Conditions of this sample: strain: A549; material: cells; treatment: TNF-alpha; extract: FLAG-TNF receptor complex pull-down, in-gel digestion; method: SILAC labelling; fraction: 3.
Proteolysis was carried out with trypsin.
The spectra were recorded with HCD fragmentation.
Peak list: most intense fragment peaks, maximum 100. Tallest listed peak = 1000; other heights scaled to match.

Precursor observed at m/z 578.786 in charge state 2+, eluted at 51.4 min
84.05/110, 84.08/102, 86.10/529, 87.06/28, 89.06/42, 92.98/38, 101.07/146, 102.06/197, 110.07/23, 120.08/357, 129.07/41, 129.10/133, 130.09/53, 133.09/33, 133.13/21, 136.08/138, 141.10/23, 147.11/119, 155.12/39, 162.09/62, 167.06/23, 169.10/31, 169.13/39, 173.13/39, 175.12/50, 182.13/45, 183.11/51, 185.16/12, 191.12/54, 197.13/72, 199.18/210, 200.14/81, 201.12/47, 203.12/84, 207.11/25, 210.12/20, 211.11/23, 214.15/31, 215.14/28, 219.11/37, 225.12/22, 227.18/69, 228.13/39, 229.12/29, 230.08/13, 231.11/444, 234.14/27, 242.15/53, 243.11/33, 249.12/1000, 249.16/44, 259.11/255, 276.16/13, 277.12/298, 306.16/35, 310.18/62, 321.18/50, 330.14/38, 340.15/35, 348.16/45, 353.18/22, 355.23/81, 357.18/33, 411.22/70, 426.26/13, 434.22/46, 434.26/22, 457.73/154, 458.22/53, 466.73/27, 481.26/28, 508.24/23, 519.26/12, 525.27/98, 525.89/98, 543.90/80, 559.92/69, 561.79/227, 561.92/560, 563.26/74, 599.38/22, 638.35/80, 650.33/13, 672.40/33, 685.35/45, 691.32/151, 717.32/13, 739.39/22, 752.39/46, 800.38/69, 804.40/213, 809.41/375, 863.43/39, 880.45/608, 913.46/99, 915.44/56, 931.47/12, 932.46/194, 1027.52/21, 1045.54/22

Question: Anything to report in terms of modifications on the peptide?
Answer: Yes. Modification list: acetylation on the N-terminus.

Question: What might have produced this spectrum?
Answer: (ac)-SFAGNLNTYK, probability 0.99

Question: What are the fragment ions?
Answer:
* 147.11 = y1
* 310.18 = y2
* 411.22 = y3
* 525.27 = y4
* 638.35 = y5
* 752.39 = y6
* 809.41 = y7
* 880.45 = y8
* 1027.52 = y9
* 277.12 = b2
* 348.16 = b3
* 129.10 = y1-H2O
* 130.09 = y1-NH3
* 508.24 = y4-NH3
* 863.43 = y8-NH3
* 259.11 = b2-H2O
* 330.14 = b3-H2O
* 102.06 = a1
* 249.12 = a2
* 101.07 = int. AG-CO
* 129.07 = int. AG
* 191.12 = int. FA-CO
* 200.14 = int. NL-CO
* 219.11 = int. FA
* 228.13 = int. NL
* 243.11 = int. AGN
* 84.08 = immonium K-NH3
* 86.10 = immonium L/I
* 87.06 = immonium N
* 120.08 = immonium F
* 136.08 = immonium Y